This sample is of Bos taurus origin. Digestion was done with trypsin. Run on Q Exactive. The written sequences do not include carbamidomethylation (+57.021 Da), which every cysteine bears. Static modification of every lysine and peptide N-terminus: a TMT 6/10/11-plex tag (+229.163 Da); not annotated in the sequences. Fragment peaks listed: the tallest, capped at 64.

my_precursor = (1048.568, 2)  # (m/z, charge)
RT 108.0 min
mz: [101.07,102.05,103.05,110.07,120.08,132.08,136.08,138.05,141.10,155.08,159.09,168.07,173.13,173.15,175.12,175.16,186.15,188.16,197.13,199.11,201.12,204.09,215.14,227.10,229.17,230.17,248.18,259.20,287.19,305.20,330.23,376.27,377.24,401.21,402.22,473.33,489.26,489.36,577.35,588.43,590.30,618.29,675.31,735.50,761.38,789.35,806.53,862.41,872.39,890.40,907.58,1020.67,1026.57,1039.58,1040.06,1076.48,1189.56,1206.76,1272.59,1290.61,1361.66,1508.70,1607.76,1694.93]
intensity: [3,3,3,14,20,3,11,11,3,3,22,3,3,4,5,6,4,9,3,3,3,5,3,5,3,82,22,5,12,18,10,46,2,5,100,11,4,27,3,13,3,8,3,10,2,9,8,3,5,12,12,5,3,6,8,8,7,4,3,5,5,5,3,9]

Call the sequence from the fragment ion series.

At charge 2+, a precursor m/z of 1048.568 gives a neutral mass of 2095.121 Da.

y ions, from the C-terminus, starting at water plus a proton (19.018):
y1 376.27: +357.25 = K(+229.16)
y2 489.36: +113.09 = L/I
y3 588.43: +99.07 = V
y4 735.50: +147.07 = F
y5 806.53: +71.03 = A
y6 907.58: +101.05 = T
y7 1020.67: +113.09 = L/I
y? 1694.93: +674.26 = a gap, left open
How far from the last y ion to MH+? 401.20 = a gap, perhaps D + G, after taking off the terminal +229.16

b ladder from the N-terminus, baseline proton = 1.007:
b1 287.19: +286.18 = G with the terminal +229.16
b2 402.22: +115.03 = perhaps D
b4 618.29: +216.07 = a gap, perhaps D + T, or E + S
b5 675.31: +57.02 = G
b6 789.35: +114.04 = N
b7 890.40: +101.05 = T
b8 1076.48: +186.08 = W
b9 1189.56: +113.08 = L/I
b10 1290.61: +101.05 = T
b11 1361.66: +71.05 = A

So far the sequence reads G[115.03][216.07]GNTWLTAFVLK, with masses in place of the unread parts. I and L are not distinguished.

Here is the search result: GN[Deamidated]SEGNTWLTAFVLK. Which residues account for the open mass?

115.03 Da is N[Deamidated], whose residues add up to 115.027.
216.07 Da is SE, whose residues add up to 216.075.
Total: 2095.136 Da calculated, 2095.121 Da from the precursor.

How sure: 99%
Fragment annotation: immonium E (102.05); immonium F (120.08); immonium W (159.09); int. LT-H2O (197.13); int. LT (215.14); whole tag (230.17); a(1) (259.20); b(1) (287.19); y(1) (376.27); int. TWL (401.21); b(2) (402.22); y(2) (489.36); y(3) (588.43); a(4) (590.30); b(4) (618.29); b(5) (675.31); y(4) (735.50); b(6) (789.35); y(5) (806.53); a(7) (862.41); b(7)-H2O (872.39); b(7) (890.40); y(6) (907.58); y(7) (1020.67); p-NH3²⁺ (1040.06); b(8) (1076.48); b(9) (1189.56); b(10)-H2O (1272.59); b(10) (1290.61); b(11) (1361.66); y(13) (1694.93)